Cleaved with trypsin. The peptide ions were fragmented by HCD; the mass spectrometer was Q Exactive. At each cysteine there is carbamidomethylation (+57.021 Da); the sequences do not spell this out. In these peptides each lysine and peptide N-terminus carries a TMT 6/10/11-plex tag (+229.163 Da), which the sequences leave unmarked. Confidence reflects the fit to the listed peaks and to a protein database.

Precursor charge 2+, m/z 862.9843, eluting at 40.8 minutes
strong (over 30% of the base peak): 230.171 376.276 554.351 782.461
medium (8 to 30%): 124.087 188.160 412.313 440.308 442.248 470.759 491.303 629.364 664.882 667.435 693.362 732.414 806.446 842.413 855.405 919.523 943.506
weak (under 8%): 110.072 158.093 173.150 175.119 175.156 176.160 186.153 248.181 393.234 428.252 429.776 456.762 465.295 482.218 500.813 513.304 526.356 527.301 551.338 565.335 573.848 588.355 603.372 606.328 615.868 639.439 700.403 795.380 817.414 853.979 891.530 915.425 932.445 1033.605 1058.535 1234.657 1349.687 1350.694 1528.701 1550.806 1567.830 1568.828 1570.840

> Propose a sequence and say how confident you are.
PLNIDHLSDDK (confidence 99%)

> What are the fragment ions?
110.07 -> immonium H | 230.17 -> cleaved tag | 376.28 -> y1 | 412.31 -> a2 | 440.31 -> b2 | 491.30 -> y2 | 526.36 -> a3 | 554.35 -> b3 | 606.33 -> y3 | 639.44 -> a4 | 667.44 -> b4 | 693.36 -> y4 | 782.46 -> b5 | 806.45 -> y5 | 853.98 -> prec-18^2+ | 891.53 -> a6 | 919.52 -> b6 | 943.51 -> y6 | 1058.54 -> y7 | 1234.66 -> b9 | 1349.69 -> b10 | 1350.69 -> b10 isotope

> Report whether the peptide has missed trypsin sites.
There are none.

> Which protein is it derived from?
Troponin T, fast skeletal muscle (Tnnt3, Q9QZ47), residues 199 to 209.